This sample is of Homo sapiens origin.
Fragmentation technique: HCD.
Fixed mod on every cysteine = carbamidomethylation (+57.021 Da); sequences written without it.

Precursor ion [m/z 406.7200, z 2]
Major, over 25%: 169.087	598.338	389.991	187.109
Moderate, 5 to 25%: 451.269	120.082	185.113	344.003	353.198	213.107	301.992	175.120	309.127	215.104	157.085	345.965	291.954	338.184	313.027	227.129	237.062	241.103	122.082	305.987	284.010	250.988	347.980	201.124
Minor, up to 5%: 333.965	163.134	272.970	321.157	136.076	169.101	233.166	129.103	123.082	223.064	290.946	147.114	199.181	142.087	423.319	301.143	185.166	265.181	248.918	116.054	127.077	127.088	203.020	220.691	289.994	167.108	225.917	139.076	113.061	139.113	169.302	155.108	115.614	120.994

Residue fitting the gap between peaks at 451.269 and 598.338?
The gap comes to 147.069. The residue that fits is phenylalanine (F), residue mass 147.068.

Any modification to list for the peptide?
No.

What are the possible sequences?
1. DVFLYR 95%

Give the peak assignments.
175.12 (y1) | 338.18 (y2) | 451.27 (y3) | 598.34 (y4) | 215.10 (b2) | 321.16 (y2-17) | 187.11 (a2) | 120.08 (imm F) | 136.08 (imm Y)